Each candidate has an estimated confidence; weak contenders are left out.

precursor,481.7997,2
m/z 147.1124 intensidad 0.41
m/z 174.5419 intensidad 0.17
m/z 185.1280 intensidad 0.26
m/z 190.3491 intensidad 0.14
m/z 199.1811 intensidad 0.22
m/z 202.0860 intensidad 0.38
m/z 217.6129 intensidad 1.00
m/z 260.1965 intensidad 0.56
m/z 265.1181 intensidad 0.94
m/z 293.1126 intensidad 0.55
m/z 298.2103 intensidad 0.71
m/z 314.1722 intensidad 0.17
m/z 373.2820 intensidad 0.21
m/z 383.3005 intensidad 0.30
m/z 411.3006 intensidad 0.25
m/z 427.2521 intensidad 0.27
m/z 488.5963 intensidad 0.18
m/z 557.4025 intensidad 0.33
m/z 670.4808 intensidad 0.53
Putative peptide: YELALILK
ID confidence: confident, 99%
Modified residues: none
Calculated mass: 961.5848 Da
Precursor mass error: +0.0 ppm
Intensity explained: 65%
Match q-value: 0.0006
Interpreted peaks:
  147.1124 y1
  185.1280 LA internal
  260.1965 y2
  265.1181 a2
  293.1126 b2
  298.2103 LAL internal
  314.1722 ELA internal
  373.2820 y3
  427.2521 ELAL internal
  557.4025 y5
  670.4808 y6

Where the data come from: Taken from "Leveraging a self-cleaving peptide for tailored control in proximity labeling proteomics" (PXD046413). The sample was taken from Homo sapiens. Conditions of this sample: material: cells; extract: streptavidin pull-down of biotinylated proteins. Digestion: trypsin. Spectra from Q Exactive HF. The peak lists were processed by MaxQuant, which moves fragments of known charge to their 1+ m/z.